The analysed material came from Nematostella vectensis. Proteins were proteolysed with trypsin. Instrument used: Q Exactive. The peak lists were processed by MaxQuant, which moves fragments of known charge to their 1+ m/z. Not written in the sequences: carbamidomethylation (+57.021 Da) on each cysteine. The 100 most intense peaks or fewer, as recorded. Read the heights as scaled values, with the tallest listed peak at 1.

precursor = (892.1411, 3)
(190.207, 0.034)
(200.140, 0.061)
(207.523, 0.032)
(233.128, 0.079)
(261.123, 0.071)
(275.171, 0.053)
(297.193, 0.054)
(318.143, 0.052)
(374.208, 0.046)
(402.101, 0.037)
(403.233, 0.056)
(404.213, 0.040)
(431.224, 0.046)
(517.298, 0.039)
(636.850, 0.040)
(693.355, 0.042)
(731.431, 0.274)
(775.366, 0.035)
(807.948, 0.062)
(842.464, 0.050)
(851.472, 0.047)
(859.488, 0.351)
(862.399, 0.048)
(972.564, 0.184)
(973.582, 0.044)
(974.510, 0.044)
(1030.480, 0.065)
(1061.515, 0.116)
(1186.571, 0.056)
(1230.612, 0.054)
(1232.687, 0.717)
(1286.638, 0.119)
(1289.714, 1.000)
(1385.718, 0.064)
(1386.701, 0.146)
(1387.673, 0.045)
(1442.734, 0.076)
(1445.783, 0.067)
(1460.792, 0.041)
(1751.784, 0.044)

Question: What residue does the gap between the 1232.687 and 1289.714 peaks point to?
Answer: For a gap of 57.027, the match is glycine (G), with residue mass 57.021.

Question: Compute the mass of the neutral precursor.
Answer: By the relation M = (m/z − 1.00728) × 3, M is 2673.401 Da.

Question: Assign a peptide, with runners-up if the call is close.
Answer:
#1 AKPGLSSFGESPAGVGPYLQTLIEGAK (99%)

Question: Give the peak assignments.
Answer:
| m/z | ion |
|---|---|
| 200.140 | b2 |
| 233.128 | internal PY-CO |
| 261.123 | internal PY |
| 275.171 | y3 |
| 297.193 | b3 |
| 318.143 | internal GPY |
| 374.208 | internal PYL |
| 404.213 | y4 |
| 517.298 | y5 |
| 636.850 | y12-NH3 2+ |
| 693.355 | b15 2+ |
| 731.431 | y7 |
| 842.464 | y8-NH3 |
| 859.488 | y8 |
| 972.564 | y9 |
| 1061.515 | b11 |
| 1232.687 | y11 |
| 1286.638 | b14 |
| 1289.714 | y12 |
| 1385.718 | b15 |
| 1442.734 | b16 |
| 1445.783 | y14 |

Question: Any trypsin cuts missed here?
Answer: Missed cleavages: none.

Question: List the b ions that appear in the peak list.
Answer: b2, b3, b11, b14, b15 and b16.

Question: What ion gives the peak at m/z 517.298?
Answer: The peak at m/z 517.298 is assigned to y5, which represents the last 5 residues (IEGAK), charge 1+.

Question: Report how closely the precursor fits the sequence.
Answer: Expected m/z 892.1411; deviation 0.0 ppm.